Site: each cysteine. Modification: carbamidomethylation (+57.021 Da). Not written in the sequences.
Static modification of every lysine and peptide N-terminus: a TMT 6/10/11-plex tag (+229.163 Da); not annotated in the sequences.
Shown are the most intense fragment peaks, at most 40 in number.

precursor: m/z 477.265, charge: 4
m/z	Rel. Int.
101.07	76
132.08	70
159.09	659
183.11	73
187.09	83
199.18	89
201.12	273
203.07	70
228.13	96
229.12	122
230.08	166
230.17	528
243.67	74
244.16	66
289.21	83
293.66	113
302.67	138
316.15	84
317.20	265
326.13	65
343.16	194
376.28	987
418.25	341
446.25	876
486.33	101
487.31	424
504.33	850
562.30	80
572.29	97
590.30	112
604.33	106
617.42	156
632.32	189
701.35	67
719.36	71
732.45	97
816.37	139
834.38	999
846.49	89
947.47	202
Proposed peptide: SEWSDLLNDLQK
Estimated confidence: 99%
Calculated mass: 1905.0249 Da | Intensity explained: 89% | Backbone bonds with an ion: 11 of 11 | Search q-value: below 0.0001 | From protein: ATP-dependent 6-phosphofructokinase, muscle type (Pfkm, P47857) | Order taken from the database: none
Assignments:
- imm(Q), 101.07
- imm(W), 159.09
- int. DL-28, 201.12
- int. SD, 203.07
- int. LN, 228.13
- int. DL, 229.12
- int. ND, 230.08
- whole tag, 230.17
- y2-17(2+), 244.16
- a1, 289.21
- int. SDL, 316.15
- b1, 317.20
- int. LND, 343.16
- y1, 376.28
- a2, 418.25
- b2, 446.25
- y2-18, 486.33
- y2-17, 487.31
- y2, 504.33
- a3, 604.33
- y3, 617.42
- b3, 632.32
- b4-18, 701.35
- b4, 719.36
- y4, 732.45
- b5-18, 816.37
- b5, 834.38
- y5, 846.49
- b6, 947.47

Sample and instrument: The sample is from Mus musculus. Sample details: material: skeletal muscle. Protease: trypsin. The spectra were recorded on Q Exactive HF.